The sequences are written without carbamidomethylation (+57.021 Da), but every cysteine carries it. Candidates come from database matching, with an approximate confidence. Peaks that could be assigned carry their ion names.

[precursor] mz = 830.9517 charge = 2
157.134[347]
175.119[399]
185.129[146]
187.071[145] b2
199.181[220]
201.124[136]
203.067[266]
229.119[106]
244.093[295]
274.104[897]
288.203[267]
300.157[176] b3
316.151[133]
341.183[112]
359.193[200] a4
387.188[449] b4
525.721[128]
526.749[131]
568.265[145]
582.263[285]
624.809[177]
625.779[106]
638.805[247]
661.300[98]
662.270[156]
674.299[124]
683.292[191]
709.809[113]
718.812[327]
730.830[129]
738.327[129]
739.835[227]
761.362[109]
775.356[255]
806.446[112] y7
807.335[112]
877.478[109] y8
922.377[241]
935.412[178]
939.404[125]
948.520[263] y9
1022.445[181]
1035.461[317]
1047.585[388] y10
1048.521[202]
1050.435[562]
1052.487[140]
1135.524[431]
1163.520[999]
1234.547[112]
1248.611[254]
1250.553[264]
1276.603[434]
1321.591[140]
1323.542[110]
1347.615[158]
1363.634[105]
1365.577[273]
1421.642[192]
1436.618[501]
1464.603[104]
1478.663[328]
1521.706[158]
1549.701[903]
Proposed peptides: {"EGISNIVAAGNEVFLK": "fairly confident, 90%"}
Precursor error: +3.4 ppm | Share of listed intensity explained: 12% | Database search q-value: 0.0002 | Precursor neutral mass: 1659.889 Da

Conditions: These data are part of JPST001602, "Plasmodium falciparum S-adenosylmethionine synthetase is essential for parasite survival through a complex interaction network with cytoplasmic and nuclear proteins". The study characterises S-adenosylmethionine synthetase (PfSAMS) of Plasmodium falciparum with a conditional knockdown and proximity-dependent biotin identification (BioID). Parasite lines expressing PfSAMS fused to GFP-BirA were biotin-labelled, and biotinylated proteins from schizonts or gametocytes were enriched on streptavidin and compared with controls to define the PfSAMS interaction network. Sample details: organism: Plasmodium falciparum; strain: NF54; extract: streptavidin pull-down of biotinylated proteins; method: nanoLC-MS/MS Orbitrap Exploris 480 DDA positive mode. Enzyme: trypsin. Fragment ions were generated by HCD.